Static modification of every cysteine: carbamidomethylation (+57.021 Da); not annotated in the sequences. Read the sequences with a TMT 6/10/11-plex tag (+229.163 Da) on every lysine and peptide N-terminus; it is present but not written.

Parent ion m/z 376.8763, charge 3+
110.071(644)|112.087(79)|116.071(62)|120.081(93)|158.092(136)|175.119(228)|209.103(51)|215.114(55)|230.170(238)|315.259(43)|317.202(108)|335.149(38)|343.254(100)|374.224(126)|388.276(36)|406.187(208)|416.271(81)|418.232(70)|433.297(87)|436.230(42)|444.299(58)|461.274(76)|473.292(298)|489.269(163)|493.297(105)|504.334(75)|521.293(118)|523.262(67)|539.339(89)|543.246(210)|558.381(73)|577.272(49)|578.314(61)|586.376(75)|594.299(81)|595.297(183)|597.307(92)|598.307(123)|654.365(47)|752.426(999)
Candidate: SVGIHACR
Match confidence: near certain
Alternatives: none in contention
Formula: C44[13C]4H82N15[15N]O13S
Precursor error: -0.2 ppm
Bond coverage: 7 of 7
Taxon: Homo sapiens
Observed mass: 1127.607 Da
Cleavage: one end was not made by the enzyme
What each peak is:
- 110.071: Imm-H
- 112.087: Imm-R-NH3
- 158.092: y1-NH3
- 175.119: y1
- 230.170: tag ion
- 317.202: b1
- 335.149: y2
- 388.276: a2
- 406.187: y3
- 416.271: b2
- 473.292: b3
- 543.246: y4
- 558.381: a4
- 586.376: b4

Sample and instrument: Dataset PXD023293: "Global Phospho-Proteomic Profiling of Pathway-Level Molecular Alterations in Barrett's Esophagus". Derived from Homo sapiens. The protein sample was treated with trypsin for digestion. Data were collected on Q Exactive HF-X. These are deconvoluted peaks, so an ion of higher charge, the precursor included, can appear at its 1+ m/z.